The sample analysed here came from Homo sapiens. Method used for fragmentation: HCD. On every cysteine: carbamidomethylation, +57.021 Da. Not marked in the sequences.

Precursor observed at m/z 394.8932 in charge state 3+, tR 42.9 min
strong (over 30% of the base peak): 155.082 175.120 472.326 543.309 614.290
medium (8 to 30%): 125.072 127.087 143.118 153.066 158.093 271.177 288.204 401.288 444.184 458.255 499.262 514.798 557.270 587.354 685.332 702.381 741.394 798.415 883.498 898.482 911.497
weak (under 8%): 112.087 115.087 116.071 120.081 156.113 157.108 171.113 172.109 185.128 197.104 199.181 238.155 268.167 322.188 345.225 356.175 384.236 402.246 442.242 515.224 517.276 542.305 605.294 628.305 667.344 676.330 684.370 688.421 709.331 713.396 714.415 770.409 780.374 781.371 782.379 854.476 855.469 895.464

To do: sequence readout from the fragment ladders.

Neutral mass 1181.658 Da (precursor m/z 394.8932, 3+).

Beginning at water plus a proton (19.018), read the y ions from the C-terminus:
y1 175.120: +156.102 = R
y2 288.204: +113.084 = L/I
y3 401.288: +113.084 = L/I
y4 472.326: +71.038 = A
y5 587.354: +115.028 = D
y6 702.381: +115.027 = D
Step from the last y ion to MH+: 480.28 = an unresolved gap

With a proton (1.007) as the starting point, the b ladder from the N-terminus reads:
b2 155.082: +154.075 = a gap, perhaps G + P
b3 268.167: +113.085 = L/I
b? 782.379: +514.212 = an unresolved gap
b? 895.464: +113.085 = L/I
Remaining mass between the last b ion and MH+ - H2O: 269.19 = a gap, perhaps L/I + R

Given the precursor mass, the b ion at 268.167 and the y ion at 702.381 break bonds that are 213.12 apart: a gap, perhaps G + R, or N + V

So far the sequence reads <gap 154.075>L<gap 213.12>DDALLR, with masses in place of the unread parts. I and L are not distinguished.

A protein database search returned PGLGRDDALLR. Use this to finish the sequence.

PG accounts for the 154.075 gap (calc. 154.074).
GR accounts for the 213.12 gap (calc. 213.123).
The whole peptide comes to 1181.652 Da, against 1181.658 measured.

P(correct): 99%
Explained peaks:
- 112.087: R-NH3 immonium
- 127.087: a2
- 143.118: int(GL-CO)
- 155.082: b2
- 157.108: y1-H2O
- 158.093: y1-NH3
- 171.113: int(GL)
- 175.120: y1
- 185.128: int(AL)
- 268.167: b3
- 271.177: y2-NH3
- 288.204: y2
- 356.175: b7++
- 384.236: int(GLGR)
- 401.288: y3
- 442.242: int(LGRD)
- 444.184: int(GRDD)
- 458.255: y8++
- 472.326: y4
- 514.798: y9++
- 543.309: y10++
- 587.354: y5
- 684.370: y6-H2O
- 702.381: y6
- 782.379: b8
- 895.464: b9
- 898.482: y8-NH3